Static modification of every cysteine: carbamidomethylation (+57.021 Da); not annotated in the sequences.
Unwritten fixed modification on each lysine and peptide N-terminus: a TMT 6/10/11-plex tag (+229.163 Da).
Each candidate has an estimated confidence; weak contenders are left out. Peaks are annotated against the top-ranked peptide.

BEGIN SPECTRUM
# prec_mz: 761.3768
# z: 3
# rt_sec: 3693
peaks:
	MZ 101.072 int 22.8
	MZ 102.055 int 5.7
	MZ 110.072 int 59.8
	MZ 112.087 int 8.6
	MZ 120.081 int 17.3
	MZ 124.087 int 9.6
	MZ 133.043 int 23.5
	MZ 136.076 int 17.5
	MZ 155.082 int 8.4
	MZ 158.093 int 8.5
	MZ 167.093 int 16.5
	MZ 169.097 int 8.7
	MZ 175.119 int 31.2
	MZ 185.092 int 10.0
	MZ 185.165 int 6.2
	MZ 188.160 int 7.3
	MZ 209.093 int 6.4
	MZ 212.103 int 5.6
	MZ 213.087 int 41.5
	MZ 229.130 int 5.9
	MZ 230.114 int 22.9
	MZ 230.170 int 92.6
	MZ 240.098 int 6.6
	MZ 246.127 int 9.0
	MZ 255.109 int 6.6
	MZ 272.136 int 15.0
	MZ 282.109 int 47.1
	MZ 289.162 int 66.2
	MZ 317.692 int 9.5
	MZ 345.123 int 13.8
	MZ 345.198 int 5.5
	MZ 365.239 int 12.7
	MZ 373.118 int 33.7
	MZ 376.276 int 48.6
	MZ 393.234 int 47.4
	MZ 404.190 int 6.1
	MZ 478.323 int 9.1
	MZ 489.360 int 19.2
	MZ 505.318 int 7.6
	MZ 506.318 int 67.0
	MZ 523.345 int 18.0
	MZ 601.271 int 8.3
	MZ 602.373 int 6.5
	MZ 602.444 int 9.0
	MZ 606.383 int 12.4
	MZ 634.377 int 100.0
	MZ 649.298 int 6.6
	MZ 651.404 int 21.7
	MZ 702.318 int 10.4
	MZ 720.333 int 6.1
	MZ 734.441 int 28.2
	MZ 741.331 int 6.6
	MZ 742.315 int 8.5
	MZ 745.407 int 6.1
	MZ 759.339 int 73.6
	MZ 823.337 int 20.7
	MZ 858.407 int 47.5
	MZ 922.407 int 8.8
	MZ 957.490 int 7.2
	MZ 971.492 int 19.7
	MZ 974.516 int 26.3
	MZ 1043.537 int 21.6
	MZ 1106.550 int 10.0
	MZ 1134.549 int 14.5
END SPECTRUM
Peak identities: 634.377 b3; 230.170 intact tag; 759.339 y7-CH4SO; 506.318 b2; 289.162 y2; 858.407 y8-CH4SO; 393.234 b1; 373.118 int PDC; 175.119 y1; 974.516 b6; 133.043 C(cam) immonium; 101.072 Q immonium; 823.337 y7; 971.492 y9-CH4SO; 136.076 Y immonium; 272.136 y2-NH3; 1134.549 b7; 365.239 a1; 606.383 a3; 702.318 y6-CH4SO; 1106.550 a7; 478.323 a2; 922.407 y8; 112.087 R-NH3 immonium; 158.093 y1-NH3; 601.271 y5-CH4SO; 957.490 b6-NH3; 745.407 b4-NH3; 404.190 y3
Possible peptides: {"YLQQPDCLLVGTNM(ox)DNR": "high"}
Formula: C93[13C]4H157N26[15N]O32S2
Precursor neutral mass: 2281.109 Da

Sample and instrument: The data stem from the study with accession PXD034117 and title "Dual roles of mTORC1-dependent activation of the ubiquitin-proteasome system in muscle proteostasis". The sample originates from Mus musculus. Sample conditions: material: skeletal muscle. The peptides result from digestion with trypsin. Spectrometer: Q Exactive HF.